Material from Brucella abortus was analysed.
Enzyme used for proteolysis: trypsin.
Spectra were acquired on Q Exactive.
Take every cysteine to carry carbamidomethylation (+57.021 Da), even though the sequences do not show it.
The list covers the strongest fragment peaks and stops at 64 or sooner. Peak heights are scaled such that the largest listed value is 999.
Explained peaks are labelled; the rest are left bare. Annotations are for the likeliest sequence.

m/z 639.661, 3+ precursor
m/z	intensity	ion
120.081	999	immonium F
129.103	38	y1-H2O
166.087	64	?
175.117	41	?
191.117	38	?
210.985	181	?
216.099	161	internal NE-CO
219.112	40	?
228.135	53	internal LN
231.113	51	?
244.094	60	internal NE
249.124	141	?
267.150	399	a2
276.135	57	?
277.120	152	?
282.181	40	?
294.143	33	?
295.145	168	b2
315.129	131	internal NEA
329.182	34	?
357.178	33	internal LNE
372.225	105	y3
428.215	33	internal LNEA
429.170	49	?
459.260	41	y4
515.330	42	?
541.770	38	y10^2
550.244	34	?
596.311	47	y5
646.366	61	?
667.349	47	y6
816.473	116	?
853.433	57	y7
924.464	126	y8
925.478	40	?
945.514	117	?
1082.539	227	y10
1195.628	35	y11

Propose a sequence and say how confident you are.
FFLNEAISAAWAHSPQK, probability 0.99

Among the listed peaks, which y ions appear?
y3, y4, y5, y6, y7, y8, y10 and y11.

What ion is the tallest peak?
mz=120.081; ion=immonium F; description=the immonium ion of phenylalanine